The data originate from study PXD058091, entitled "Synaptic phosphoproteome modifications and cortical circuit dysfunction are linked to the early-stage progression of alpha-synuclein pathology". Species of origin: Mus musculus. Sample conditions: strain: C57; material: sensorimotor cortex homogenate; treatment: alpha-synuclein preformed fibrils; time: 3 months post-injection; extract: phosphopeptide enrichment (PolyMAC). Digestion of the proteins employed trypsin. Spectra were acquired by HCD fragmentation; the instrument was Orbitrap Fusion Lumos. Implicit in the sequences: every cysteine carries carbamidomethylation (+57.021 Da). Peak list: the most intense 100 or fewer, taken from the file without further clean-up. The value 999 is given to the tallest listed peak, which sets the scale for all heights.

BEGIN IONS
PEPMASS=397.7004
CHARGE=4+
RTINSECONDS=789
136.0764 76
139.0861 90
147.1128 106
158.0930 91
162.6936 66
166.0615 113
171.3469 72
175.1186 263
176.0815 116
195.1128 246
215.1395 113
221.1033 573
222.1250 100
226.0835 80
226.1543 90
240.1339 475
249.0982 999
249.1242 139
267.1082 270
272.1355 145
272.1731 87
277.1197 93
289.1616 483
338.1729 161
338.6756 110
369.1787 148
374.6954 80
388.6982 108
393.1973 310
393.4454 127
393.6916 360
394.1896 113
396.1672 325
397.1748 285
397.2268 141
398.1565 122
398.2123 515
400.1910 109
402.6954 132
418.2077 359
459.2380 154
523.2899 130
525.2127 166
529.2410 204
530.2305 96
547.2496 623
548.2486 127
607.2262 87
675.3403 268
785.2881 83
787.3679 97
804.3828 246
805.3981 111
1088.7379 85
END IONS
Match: EHFEKLEKEENR
Certainty: secure, 99%
Modifications: none | Calculated mass: 1586.7689 Da | Explained intensity: 57% | Bond coverage: 9 of 11 | Protein's organism: Mus musculus | Neutral mass: 1586.772 Da | Order not shown by the fragments: E1-H2, F3-E4
Interpreted peaks:
  158.0930 y1-NH3
  175.1186 y1
  249.0982 b2-H2O
  249.1242 FE-CO internal
  267.1082 b2
  272.1355 y2-NH3
  277.1197 FE internal
  289.1616 y2
  338.1729 y5 2+
  338.6756 y5 2+ isotope
  393.1973 p-H2O 4+
  393.4454 p-NH3 4+
  393.6916 y6-H2O 2+
  394.1896 y6-H2O 2+ isotope
  400.1910 y3-H2O
  402.6954 y6 2+
  418.2077 y3
  459.2380 y7 2+
  523.2899 y8 2+
  525.2127 b4-H2O
  529.2410 y4-H2O
  547.2496 y4
  548.2486 y4 isotope
  675.3403 y5
  804.3828 y6